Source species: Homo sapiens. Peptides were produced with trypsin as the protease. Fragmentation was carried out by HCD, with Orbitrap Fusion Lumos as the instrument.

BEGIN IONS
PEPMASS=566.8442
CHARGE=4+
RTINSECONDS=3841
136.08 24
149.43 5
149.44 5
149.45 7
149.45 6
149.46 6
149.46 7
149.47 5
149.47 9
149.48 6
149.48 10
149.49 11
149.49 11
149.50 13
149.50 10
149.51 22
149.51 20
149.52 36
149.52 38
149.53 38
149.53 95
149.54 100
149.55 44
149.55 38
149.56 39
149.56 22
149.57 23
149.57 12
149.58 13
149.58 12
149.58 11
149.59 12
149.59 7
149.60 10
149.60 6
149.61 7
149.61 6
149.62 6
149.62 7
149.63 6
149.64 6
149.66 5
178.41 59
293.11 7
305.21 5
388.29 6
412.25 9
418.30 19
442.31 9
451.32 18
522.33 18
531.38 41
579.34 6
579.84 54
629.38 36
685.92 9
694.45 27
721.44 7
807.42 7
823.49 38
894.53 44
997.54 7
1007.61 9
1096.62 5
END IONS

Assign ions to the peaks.
451.32 y1 +K[TMTpro] | 442.31 y2(2+) +K[TMTpro] | 522.33 y3(2+) +C[Carbamidomethyl] | 579.84 y4(2+) +D | 629.38 y5(2+) +V | 685.92 y6(2+) +L | 721.44 y7(2+) +A | 418.30 b1 +[TMTpro]-L | 531.38 b2 +L | 694.45 b3 +Y | 823.49 b4 +E | 894.53 b5 +A | 1007.61 b6 +L | 136.08 Imm-Y | 305.21 whole tag

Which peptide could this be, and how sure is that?
1. [TMTpro]-LLYEALVDC[Carbamidomethyl]K[TMTpro]K[TMTpro] (0.99)

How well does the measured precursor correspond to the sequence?
A theoretical m/z of 566.8431 puts the error at +2.0 ppm.